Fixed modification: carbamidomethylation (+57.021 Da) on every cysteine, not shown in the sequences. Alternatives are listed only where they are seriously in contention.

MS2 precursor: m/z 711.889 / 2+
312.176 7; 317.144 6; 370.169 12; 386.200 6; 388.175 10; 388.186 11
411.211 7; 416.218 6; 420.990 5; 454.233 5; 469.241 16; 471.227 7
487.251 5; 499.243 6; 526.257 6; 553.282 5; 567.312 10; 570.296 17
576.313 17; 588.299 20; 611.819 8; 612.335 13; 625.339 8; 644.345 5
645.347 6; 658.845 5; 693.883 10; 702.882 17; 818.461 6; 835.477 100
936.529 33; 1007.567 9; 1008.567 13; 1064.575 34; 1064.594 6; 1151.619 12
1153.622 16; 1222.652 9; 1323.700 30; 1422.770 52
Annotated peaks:
312.18 → y2+ +HR
625.34 → y5+ +EAI
835.48 → y7+ +PL
936.53 → y8+ +T
1007.57 → y9+ +A
1064.58 → y10+ +G
1151.62 → y11+ +S
576.31 → y11++
1222.65 → y12+ +A
611.82 → y12++
1323.70 → y13+ +T
416.22 → b5+
487.25 → b6+ +A
588.30 → b7+ +T
818.46 → y7-NH3+
567.31 → y11-H2O++
469.24 → b6-H2O+
570.30 → b7-H2O+
702.88 → parent-H2O++
1422.77 → parent+
317.14 → int(TASG)
Hits: {"VTASGATPLEAIHR": "99%"}
Intensity explained: 73%
Bonds covered: 9 of 13
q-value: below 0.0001
Protein match: Pyruvate carboxylase (pyc, Q57BA2)
Position in protein: 410-423
Protein's organism: Brucella abortus
Residues whose order the peaks leave open: P8-L9, E10-I12, H13-R14

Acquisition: Sample species: Brucella abortus. Experimental condition: material: cell lysate; extract: Strep-tag affinity pull-down of MpcA (MagStrep XT beads). The proteins were cleaved with trypsin. Spectrometer: timsTOF Pro.